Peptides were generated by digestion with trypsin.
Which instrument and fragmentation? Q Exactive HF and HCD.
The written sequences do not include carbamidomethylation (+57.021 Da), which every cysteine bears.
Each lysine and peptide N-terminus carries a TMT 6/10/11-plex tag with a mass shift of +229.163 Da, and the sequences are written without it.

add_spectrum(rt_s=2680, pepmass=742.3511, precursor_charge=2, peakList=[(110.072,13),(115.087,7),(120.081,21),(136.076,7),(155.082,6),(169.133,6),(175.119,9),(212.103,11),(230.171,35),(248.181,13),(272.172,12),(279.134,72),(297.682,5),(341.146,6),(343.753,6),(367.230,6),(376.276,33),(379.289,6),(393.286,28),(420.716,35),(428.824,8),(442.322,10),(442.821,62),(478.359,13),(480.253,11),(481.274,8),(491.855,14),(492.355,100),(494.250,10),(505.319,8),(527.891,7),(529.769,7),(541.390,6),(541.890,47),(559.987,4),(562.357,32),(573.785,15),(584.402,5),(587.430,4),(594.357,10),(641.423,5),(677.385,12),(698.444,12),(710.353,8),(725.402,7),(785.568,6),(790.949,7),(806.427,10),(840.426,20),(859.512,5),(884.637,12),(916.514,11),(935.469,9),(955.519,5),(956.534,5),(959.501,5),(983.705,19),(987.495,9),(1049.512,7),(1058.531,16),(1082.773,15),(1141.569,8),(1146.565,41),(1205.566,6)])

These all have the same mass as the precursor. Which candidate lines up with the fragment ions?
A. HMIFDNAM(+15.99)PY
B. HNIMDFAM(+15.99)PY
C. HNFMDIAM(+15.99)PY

B, i.e. HNIMDFAM(+15.99)PY.

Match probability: 99%
Peak labels: y2 (279.134) | b1 (367.230) | b2 (481.274) | b3 (594.357) | b4 (725.402) | b5 (840.426) | b5 2+ (420.716) | b6 (987.495) | b6 2+ (494.250) | b7 (1058.531) | b7 2+ (529.769) | b8 (1205.566) | b8-CH4SO (1141.569) | a6 (959.501) | p-CH4SO 2+ (710.353) | Imm-H (110.072) | Imm-F (120.081) | Imm-Y (136.076) | intact tag (230.171)